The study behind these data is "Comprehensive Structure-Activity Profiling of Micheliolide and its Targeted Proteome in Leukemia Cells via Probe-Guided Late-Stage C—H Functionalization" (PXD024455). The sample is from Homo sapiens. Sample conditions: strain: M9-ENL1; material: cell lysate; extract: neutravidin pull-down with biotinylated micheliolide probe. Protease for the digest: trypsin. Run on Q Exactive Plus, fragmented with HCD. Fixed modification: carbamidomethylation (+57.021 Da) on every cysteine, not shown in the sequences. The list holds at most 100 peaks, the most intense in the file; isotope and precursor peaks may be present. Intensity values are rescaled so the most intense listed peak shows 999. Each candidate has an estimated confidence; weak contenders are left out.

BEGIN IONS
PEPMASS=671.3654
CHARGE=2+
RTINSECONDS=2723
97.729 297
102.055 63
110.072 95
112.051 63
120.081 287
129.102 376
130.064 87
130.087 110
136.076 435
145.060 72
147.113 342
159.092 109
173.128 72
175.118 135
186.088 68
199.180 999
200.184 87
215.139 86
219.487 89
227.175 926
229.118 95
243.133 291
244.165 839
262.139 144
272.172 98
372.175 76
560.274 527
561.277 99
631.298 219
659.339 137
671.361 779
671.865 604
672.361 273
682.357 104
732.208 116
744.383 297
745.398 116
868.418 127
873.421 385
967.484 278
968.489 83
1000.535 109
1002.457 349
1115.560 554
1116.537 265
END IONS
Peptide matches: {"ILLEELANSDPK": "firm, 99%"}
Molecular formula: C59H100N14O21
Monoisotopic mass: 1340.7187 Da
Precursor mass error: -1.9 ppm
Share of listed intensity explained: 71%
Bonds covered: 8 of 11
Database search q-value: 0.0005
Protein match: Lysine-specific demethylase 2A (KDM2A, Q9Y2K7)
Neutral mass: 1340.716 Da
Stretches of unproven order: N8-D10
Fragment assignments: 102.055 = imm. E, 129.102 = y1-H2O, 130.087 = y1-NH3, 147.113 = y1, 186.088 = internal-AN, 199.180 = a2, 200.184 = a2 13C, 215.139 = internal-LE-CO, 227.175 = b2, 243.133 = internal-LE, 244.165 = y2, 372.175 = internal-LEE, 560.274 = y5, 561.277 = y5 13C, 631.298 = y6, 671.361 = p++, 671.865 = p++ 13C, 672.361 = p++ 13C2, 744.383 = y7, 873.421 = y8, 1002.457 = y9, 1115.560 = y10